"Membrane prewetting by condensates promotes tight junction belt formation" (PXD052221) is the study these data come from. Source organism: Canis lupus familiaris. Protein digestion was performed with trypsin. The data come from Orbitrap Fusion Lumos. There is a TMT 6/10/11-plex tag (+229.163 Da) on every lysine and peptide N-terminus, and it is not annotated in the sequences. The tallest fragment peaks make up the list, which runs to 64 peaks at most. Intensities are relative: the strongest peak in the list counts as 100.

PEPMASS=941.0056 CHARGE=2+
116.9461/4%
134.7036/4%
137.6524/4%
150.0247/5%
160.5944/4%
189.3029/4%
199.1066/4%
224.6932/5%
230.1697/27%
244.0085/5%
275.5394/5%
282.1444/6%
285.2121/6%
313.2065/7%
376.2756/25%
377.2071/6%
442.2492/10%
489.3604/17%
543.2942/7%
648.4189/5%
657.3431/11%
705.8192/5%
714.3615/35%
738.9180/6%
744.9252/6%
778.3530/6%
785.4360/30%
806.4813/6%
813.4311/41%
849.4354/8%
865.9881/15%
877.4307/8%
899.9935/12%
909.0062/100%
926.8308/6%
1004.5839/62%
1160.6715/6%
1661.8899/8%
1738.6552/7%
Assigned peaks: 376.28 -> y1; 489.36 -> y2; 806.48 -> y5; 1004.58 -> y7; 1160.67 -> y9; 377.21 -> b1; 778.35 -> b5; 877.43 -> b6; 442.25 -> b2-64; 543.29 -> b3-64; 657.34 -> b4-64; 714.36 -> b5-64; 813.43 -> b6-64; 849.44 -> a6; 909.01 -> precursor-64^2; 230.17 -> intact tag
Suggested sequence: M(+15.99)ETNGVPTTSEIK (very high, 99%)
Chemical formula: C74[13C]8H139N17[15N]2O28S
Precursor error: -0.0 ppm
Intensity explained: 70%
Bonds covered: 7 of 12
Measured neutral mass: 1879.997 Da
Order taken from the database: E2-N4, P7-T8, T9-E11